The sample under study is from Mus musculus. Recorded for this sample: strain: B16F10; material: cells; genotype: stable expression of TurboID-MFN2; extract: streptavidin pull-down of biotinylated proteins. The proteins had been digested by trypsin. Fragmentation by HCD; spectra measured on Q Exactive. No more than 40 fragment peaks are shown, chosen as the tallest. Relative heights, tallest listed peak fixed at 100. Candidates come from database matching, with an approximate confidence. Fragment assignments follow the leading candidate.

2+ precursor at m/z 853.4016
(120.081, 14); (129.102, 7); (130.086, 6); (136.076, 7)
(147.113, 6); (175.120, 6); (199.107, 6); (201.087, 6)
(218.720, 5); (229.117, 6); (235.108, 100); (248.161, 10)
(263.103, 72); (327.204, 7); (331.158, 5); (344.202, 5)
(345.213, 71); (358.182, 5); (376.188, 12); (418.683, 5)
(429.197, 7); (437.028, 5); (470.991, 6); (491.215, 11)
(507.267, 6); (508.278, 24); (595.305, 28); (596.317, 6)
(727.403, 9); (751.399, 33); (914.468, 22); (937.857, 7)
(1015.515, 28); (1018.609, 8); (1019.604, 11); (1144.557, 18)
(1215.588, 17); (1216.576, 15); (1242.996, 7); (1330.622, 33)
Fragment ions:
* 147.11 = y1 +K
* 248.16 = y2 +T
* 345.21 = y3 +P
* 508.28 = y4 +Y
* 595.31 = y5 +S
* 751.40 = y7 +GV
* 914.47 = y8 +Y
* 1015.52 = y9 +T
* 1144.56 = y10 +E
* 1215.59 = y11 +A
* 1330.62 = y12 +D
* 263.10 = b2 +DF
* 376.19 = b3 +L
* 491.22 = b4 +D
* 129.10 = y1-18
* 130.09 = y1-17
* 327.20 = y3-18
* 358.18 = b3-18
* 235.11 = a2
* 199.11 = int(PT)
* 201.09 = int(AE)
* 229.12 = int(LD)
* 429.20 = int(LDAE)
* 120.08 = Imm-F
* 136.08 = Imm-Y
Peptide: DFLDAETYGVSYPTK
Certainty: 99%
Mods: none
Calculated monoisotopic mass: 1704.7883 Da
Share of listed intensity explained: 84%
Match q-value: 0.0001
Measured neutral mass: 1704.789 Da
Residues whose order the peaks leave open: D1-F2, G9-V10